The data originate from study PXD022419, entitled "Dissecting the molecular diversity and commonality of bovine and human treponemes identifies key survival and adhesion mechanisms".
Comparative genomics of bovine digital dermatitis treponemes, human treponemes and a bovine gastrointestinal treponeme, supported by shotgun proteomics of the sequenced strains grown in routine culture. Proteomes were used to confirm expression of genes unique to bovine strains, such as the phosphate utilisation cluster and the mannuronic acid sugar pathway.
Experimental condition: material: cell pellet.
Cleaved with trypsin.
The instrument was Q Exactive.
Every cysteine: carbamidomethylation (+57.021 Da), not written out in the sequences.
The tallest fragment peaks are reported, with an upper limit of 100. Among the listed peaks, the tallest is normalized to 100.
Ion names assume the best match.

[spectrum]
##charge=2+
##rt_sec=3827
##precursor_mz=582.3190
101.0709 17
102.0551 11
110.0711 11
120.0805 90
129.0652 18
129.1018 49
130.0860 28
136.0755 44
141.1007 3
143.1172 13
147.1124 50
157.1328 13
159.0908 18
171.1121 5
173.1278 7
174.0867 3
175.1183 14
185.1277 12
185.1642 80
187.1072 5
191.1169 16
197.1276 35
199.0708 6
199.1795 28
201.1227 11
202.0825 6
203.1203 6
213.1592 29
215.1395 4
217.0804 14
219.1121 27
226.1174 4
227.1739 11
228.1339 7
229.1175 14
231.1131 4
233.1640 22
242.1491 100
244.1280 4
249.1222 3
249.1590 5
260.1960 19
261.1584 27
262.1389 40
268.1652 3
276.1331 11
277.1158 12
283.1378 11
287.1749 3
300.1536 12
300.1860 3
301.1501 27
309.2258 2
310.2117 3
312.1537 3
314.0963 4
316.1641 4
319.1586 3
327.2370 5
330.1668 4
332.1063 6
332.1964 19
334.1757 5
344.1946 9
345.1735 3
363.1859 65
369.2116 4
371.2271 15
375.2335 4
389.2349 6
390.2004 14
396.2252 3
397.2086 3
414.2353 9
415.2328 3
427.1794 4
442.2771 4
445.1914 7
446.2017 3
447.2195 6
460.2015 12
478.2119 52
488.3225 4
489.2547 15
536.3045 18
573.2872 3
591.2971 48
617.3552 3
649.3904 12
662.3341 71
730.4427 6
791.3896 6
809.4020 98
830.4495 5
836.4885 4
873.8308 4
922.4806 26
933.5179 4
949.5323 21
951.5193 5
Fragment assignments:
- y1, 147.1124
- y2, 262.1389
- y3, 363.1859
- y4, 478.2119
- y5, 591.2971
- y6, 662.3341
- y7, 809.4020
- y8, 922.4806
- b2, 129.0652
- b3, 242.1491
- y1-H2O, 129.1018
- y1-NH3, 130.0860
- y2-H2O, 244.1280
- y3-H2O, 345.1735
- y4-H2O, 460.2015
- y5-H2O, 573.2872
- y7-H2O, 791.3896
- a2, 101.0709
- internal AL-CO, 157.1328
- internal AL, 185.1277
- internal FA-CO, 191.1169
- internal DT-H2O, 199.0708
- internal LL-CO, 199.1795
- internal LD-CO, 201.1227
- internal DT, 217.0804
- internal FA, 219.1121
- internal LL, 227.1739
- internal LD, 229.1175
- internal LF-CO, 233.1640
- internal LF, 261.1584
- internal ALD, 300.1536
- internal LDT-H2O, 312.1537
- internal DTD-H2O, 314.0963
- internal LDT, 330.1668
- internal DTD, 332.1063
- internal LFA, 332.1964
- internal LDTD, 445.1914
- internal FALD, 447.2195
- imm. F, 120.0805
Best hit: GALLFALDTDK, firm
Monoisotopic mass: 1162.6234 Da; Cleavages seen: 9 of 10; Protein match: Efflux transporter, RND family, MFP subunit (HMPREF9195_01036, A0AA87NSP7); Position in protein: 97-107; Stretches of unproven order: G1-A2